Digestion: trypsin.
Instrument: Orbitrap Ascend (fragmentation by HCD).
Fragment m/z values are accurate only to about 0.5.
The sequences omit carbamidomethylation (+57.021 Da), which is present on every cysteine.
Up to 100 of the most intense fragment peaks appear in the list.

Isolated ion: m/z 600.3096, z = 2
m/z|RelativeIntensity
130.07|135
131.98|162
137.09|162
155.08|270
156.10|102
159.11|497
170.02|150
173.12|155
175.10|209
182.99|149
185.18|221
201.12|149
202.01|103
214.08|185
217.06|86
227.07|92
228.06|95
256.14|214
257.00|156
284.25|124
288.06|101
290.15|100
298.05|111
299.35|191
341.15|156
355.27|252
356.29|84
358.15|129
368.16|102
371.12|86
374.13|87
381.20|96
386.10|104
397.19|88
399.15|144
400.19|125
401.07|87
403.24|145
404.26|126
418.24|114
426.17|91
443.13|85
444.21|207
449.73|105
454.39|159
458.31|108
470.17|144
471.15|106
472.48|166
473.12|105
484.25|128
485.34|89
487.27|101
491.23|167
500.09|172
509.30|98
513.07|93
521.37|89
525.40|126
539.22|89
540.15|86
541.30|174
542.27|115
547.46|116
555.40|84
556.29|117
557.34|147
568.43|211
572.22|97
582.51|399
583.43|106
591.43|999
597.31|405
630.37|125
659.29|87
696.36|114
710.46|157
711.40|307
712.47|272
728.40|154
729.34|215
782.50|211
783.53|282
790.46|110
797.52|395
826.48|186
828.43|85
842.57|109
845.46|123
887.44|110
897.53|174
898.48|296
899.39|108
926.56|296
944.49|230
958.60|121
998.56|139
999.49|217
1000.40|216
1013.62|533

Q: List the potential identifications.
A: WSETQNVVTK[+8.0142], 0.99

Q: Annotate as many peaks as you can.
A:
155.08  y1
256.14  b2-H2O or y2
355.27  y3
356.29  y3 iso1
403.24  b3
454.39  y4
568.43  y5
591.43  p-H2O^2+
696.36  y6
729.34  b6-NH3
797.52  y7
828.43  b7-NH3
845.46  b7
926.56  y8
944.49  b8
1013.62  y9

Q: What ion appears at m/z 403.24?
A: The identity of the m/z 403.24 peak is b3: the first 3 residues (WSE), charge 1+.

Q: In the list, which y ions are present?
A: y1, y3, y4, y5, y6, y7, y8 and y9.

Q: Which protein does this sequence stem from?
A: Coiled-coil domain-containing protein 43 (CCDC43, Q96MW1), residues 84 to 93.

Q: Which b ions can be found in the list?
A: b3, b7 and b8.